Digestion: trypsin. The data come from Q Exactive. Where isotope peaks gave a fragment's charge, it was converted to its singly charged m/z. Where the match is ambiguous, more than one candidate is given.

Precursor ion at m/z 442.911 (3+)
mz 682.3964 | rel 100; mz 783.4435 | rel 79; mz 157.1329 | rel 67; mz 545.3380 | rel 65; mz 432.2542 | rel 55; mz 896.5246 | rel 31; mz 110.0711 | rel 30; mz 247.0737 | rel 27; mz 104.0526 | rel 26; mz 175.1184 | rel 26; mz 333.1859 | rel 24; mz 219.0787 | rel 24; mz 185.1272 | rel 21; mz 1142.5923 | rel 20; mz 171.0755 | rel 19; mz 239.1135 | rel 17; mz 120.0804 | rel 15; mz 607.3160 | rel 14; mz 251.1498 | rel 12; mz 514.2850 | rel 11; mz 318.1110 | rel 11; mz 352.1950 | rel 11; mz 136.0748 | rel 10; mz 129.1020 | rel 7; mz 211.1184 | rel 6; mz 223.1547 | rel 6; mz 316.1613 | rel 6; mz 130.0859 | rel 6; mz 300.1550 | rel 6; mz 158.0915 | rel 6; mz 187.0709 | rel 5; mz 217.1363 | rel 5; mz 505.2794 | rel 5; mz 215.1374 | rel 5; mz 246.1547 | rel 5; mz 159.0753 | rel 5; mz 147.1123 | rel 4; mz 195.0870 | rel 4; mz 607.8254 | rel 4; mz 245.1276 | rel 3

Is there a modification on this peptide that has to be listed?
No, there is none to report.

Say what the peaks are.
y1 (175.1184); y2 (246.1547); y3 (333.1859); y4 (432.2542); y5 (545.3380); y6 (682.3964); y7 (783.4435); y8 (896.5246); y9 2+ (514.2850); y10 (1142.5923); y11 2+ (607.3160); b2 (185.1272); b3 (300.1550); y1-NH3 (158.0915); y3-NH3 (316.1613); y9-H2O 2+ (505.2794); a2 (157.1329); int SA (159.0753); int AD (187.0709); int TH-CO (211.1184); int LT (215.1374); int DM-CO (219.0787); int HL-CO (223.1547); int TH (239.1135); int DM (247.0737); int HL (251.1498); int ADM (318.1110); int LTH (352.1950); Imm-M (104.0526); Imm-H (110.0711)

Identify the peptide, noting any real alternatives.
LADMLTHLVSAR
Chance of being right: 0.99

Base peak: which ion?
At m/z 682.3964 the ion is y6, which denotes the last 6 residues (HLVSAR), charge 1+.

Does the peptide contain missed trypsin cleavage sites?
None present.

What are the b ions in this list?
b2 and b3.

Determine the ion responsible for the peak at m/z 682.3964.
Peak m/z 682.3964 -> y6: the last 6 residues (HLVSAR), charge 1+.